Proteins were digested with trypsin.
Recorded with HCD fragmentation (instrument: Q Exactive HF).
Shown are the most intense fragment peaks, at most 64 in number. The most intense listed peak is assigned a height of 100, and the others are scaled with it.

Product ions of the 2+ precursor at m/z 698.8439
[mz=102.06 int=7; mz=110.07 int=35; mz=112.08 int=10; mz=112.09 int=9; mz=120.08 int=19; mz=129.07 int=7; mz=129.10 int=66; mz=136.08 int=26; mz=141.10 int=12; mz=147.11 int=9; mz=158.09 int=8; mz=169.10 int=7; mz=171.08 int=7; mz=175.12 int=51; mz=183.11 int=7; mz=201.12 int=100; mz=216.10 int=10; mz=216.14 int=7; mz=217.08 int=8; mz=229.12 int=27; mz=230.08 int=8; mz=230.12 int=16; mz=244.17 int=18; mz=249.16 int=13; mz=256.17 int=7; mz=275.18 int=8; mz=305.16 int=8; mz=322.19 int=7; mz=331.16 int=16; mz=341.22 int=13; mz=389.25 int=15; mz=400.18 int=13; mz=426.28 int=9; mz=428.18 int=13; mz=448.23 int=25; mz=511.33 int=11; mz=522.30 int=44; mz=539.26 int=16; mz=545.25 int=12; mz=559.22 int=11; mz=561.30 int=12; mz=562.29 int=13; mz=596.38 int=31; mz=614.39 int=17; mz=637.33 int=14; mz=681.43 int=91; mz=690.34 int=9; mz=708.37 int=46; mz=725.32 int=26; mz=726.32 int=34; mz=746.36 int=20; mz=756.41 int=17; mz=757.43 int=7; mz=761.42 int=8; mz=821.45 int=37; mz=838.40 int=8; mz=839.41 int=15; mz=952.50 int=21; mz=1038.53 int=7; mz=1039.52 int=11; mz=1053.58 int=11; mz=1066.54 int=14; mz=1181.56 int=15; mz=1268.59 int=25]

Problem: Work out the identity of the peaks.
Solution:
y1 +R: 175.12
y2 +F: 322.19
y4 +TV: 522.30
y5 +D: 637.33
y6 +A: 708.37
y7 +I: 821.45
y8 +M: 952.50
y9 +N: 1066.54
y10 +D: 1181.56
y11 +S: 1268.59
b2 +KS: 216.14
b3 +D: 331.16
y1-NH3: 158.09
y2-NH3: 305.16
b4-NH3: 428.18
b5-NH3: 559.22
precursor-NH3++: 690.34
imm R-NH3: 112.09
imm F: 120.08

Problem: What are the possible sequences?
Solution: {"KSDNMIADTVFR": "probable"}

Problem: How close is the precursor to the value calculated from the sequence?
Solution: Theoretical m/z 698.8481; mass error -6.0 ppm.

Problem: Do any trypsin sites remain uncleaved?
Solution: Missed after K1; count 1.